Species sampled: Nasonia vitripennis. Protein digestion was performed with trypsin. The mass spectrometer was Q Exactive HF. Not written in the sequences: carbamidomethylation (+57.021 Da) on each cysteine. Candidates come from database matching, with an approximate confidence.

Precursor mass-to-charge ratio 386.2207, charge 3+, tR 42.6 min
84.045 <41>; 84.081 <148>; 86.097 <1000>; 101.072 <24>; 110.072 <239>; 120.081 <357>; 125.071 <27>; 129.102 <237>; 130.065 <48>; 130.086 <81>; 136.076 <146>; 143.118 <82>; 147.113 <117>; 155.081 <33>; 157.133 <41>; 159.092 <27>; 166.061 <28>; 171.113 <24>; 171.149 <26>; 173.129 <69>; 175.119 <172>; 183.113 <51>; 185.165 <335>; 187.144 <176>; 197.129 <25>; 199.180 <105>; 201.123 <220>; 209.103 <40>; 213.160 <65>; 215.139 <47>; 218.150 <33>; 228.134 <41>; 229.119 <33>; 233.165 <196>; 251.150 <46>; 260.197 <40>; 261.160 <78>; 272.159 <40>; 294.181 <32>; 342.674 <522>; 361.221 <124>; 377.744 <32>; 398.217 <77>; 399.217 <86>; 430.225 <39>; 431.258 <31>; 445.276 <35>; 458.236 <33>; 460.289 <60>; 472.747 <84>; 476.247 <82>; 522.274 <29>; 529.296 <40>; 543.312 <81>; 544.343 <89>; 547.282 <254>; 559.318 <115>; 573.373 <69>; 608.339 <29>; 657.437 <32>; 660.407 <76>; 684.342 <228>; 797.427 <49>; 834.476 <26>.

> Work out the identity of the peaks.
86.097 [Imm-L/I], 110.072 [Imm-H], 120.081 [Imm-F], 175.119 [y1], 185.165 [a2], 209.103 [internal HA], 213.160 [b2], 233.165 [internal IF-CO], 251.150 [internal IH], 261.160 [internal IF], 342.674 [y6++], 361.221 [y3], 398.217 [internal FIH], 399.217 [y7++], 458.236 [y4-H2O], 472.747 [y8++], 476.247 [y4], 529.296 [y9++], 547.282 [y5], 684.342 [y6], 797.427 [y7]

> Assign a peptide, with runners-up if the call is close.
VIFIHADVSR
Confidence: 0.99

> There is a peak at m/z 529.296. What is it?
mz=529.296; ion=y9++; description=the last 9 residues (IFIHADVSR), charge 2+